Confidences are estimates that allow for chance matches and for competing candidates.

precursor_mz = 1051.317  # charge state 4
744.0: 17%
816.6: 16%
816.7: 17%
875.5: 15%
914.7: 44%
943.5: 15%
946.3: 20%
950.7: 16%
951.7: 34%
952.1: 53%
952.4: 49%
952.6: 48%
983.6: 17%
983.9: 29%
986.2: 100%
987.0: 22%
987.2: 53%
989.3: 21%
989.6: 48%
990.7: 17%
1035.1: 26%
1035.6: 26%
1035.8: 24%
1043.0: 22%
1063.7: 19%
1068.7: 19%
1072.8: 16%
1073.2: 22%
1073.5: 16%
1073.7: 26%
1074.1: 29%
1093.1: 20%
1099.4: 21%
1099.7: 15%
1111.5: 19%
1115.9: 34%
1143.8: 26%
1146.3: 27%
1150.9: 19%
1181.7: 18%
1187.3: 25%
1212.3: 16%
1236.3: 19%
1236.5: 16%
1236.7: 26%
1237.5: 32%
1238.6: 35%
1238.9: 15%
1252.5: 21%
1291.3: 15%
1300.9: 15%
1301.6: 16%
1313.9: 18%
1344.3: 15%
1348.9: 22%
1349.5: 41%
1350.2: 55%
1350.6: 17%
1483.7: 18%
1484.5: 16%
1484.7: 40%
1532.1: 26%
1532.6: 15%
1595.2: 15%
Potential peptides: {"[+304.2071]-ADNK[+304.2071]FNK[+304.2071]EQQNAFYEILHLPNLTEEQR": "90%"}
Formula: C169[13C]21H296N44[15N]6O56
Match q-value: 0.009
Species: Staphylococcus aureus
Measured neutral mass: 4201.239 Da
Residues the ladder does not order: A1-N11, F13-I16, H18-L19, P20-R27
Peak identities: [(986.2, "y8"), (989.6, "b17(3+)"), (1349.5, "y11"), (951.7, "y15(2+)"), (1115.9, "b11(2+)"), (1483.7, "b17(2+)"), (1236.5, "y10 or y20(2+)")]

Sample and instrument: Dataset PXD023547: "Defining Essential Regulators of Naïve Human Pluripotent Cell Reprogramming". This sample is of Homo sapiens origin. Conditions of this sample: material: pluripotent stem cell chromatin; extract: anti-PCGF3+5 chromatin immunoprecipitation (RIME). Digestion: trypsin. Precursors were fragmented using CID; instrument: Orbitrap Fusion Lumos. The fragment scans are low resolution (about ±0.5 m/z).